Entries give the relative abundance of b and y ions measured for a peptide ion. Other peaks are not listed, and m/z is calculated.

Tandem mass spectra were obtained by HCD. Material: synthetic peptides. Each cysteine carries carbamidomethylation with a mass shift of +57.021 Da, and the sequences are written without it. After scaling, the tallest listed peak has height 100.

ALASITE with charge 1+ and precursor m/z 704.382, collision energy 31
```text
  249.108|100 [y2]
  343.198|96 [b4]
  185.128|80 [b2]
  256.166|61 [b3]
  362.192|10 [y3]
  557.329|10 [b6]
  456.282|8 [b5]
  449.224|6 [y4]
  148.060|4 [y1]
```

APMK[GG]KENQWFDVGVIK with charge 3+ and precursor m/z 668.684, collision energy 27
```text
  777.451|100 [y7]
  918.477|60 [y14²⁺]
  963.530|55 [y8]
  630.382|40 [y6]
  515.355|36 [y5]
  872.927|36 [b14²⁺]
  852.957|34 [y13²⁺]
  147.113|30 [y1]
  614.301|30 [b9²⁺]
  260.197|26 [y2]
  745.348|26 [b11²⁺]
  823.393|25 [b13²⁺]
  169.097|23 [b2]
  521.261|23 [b8²⁺]
  731.888|19 [y12²⁺]
  967.004|15 [y15²⁺]
  542.276|13 [b4]
  799.413|13 [b6]
  416.287|11 [y4]
  687.835|11 [b10²⁺]
  1041.515|11 [b8]
  913.456|9 [b7]
  457.232|8 [b7²⁺]
  929.469|8 [b15²⁺]
  546.298|6 [y9²⁺]
  794.882|6 [b12²⁺]
  482.269|4 [y8²⁺]
  670.370|4 [b5]
```

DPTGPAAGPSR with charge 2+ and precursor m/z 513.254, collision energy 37
```text
  712.374|100 [y8]
  655.352|80 [y7]
  813.421|47 [y9]
  416.225|37 [y4]
  487.262|35 [y5]
  558.299|27 [y6]
  213.087|23 [b2]
  328.180|21 [y7²⁺]
  314.135|16 [b3]
  175.119|7 [y1]
  359.204|7 [y3]
  371.156|6 [b4]
  455.741|5 [y10²⁺]
  356.690|2 [y8²⁺]
  539.246|2 [b6]
  610.283|1 [b7]
```

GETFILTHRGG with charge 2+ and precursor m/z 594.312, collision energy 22
```text
  640.353|100 [y6]
  527.268|71 [y5]
  501.280|63 [y9²⁺]
  753.437|51 [y7]
  528.285|38 [b9²⁺]
  450.756|28 [y8²⁺]
  548.271|28 [b5]
  426.221|24 [y4]
  435.187|21 [b4]
  288.119|19 [b3]
  900.505|17 [y8]
  661.356|13 [b6]
  289.162|11 [y3]
  187.071|10 [b2]
  1001.553|9 [y9]
  565.801|8 [y10²⁺]
  377.222|7 [y7²⁺]
  556.796|7 [b10²⁺]
  762.403|5 [b7]
  899.462|5 [b8]
  320.680|2 [y6²⁺]
  133.061|1 [y2]
```

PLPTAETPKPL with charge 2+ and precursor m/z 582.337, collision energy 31
```text
  953.530|100 [y9]
  477.269|85 [y9²⁺]
  229.155|67 [y2]
  211.144|32 [b2]
  454.302|21 [y4]
  755.430|21 [y7]
  856.477|20 [y8]
  935.520|10 [b9]
  555.350|8 [y5]
  468.263|7 [b9²⁺]
  684.393|6 [y6]
  533.811|5 [y10²⁺]
  357.250|3 [y3]
  609.324|3 [b6]
  710.372|3 [b7]
  1066.614|3 [y10]
  132.102|2 [y1]
```

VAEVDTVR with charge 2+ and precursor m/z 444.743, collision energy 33
```text
  718.373|100 [y6]
  789.410|91 [y7]
  589.330|58 [y5]
  171.113|48 [b2]
  490.262|43 [y4]
  375.235|38 [y3]
  175.119|35 [y1]
  300.155|14 [b3]
  274.187|6 [y2]
  714.367|3 [b7]
```

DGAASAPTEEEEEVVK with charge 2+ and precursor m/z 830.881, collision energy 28
```text
  1188.563|100 [y10]
  244.093|38 [b3]
  594.785|29 [y10²⁺]
  315.130|18 [b4]
  1259.600|16 [y11]
  1346.632|16 [y12]
  473.199|13 [b6]
  402.162|10 [b5]
  173.056|9 [b2]
  630.304|8 [y11²⁺]
  861.420|6 [y7]
  1091.510|5 [y9]
  147.113|4 [y1]
  246.181|4 [y2]
  603.335|4 [y5]
  990.463|4 [y8]
  732.377|3 [y6]
  1417.669|3 [y13]
  474.292|2 [y4]
  709.338|2 [y13²⁺]
  345.250|1 [y3]
```

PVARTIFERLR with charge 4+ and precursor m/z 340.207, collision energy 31
```text
  420.923|100 [y10³⁺]
  387.900|31 [y9³⁺]
  573.347|13 [y4]
  467.777|8 [y7²⁺]
  175.119|7 [y1]
  222.656|5 [y3²⁺]
  360.711|4 [y5²⁺]
  288.203|3 [y2]
  417.253|3 [y6²⁺]
  197.128|1 [b2]
  287.177|1 [y4²⁺]
```